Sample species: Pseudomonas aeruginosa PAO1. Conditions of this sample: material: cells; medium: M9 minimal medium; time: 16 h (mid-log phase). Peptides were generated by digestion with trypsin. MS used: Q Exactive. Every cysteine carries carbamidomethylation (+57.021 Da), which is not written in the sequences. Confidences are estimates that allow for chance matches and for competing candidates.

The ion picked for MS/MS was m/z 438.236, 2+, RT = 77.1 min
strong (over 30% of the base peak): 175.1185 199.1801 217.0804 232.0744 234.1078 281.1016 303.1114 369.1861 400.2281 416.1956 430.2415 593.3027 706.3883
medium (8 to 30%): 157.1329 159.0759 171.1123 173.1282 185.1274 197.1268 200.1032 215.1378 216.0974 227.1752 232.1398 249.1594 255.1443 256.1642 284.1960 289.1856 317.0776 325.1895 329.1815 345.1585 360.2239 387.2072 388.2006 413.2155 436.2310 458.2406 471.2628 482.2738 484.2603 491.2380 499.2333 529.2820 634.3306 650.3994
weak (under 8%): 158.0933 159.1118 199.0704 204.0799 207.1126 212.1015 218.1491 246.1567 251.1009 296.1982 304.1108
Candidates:
  IICAALTN: fairly confident
Modified residues: only the fixed ones | Elemental formula: C37H66N10O12S | Explained intensity: 37% | Cleavages seen: 5 of 7 | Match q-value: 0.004 | Species: Pseudomonas aeruginosa | Observed mass: 874.457 Da
Ion assignments:
* 199.1801 = a2
* 216.0974 = y2-H2O
* 217.0804 = y2-NH3
* 227.1752 = b2
* 234.1078 = y2
* 256.1642 = internal-AAL
* 303.1114 = internal-CAA
* 329.1815 = y3-H2O
* 345.1585 = internal-ICA
* 387.2072 = b3
* 416.1956 = internal-ICAA
* 458.2406 = b4
* 471.2628 = y5-H2O
* 529.2820 = b5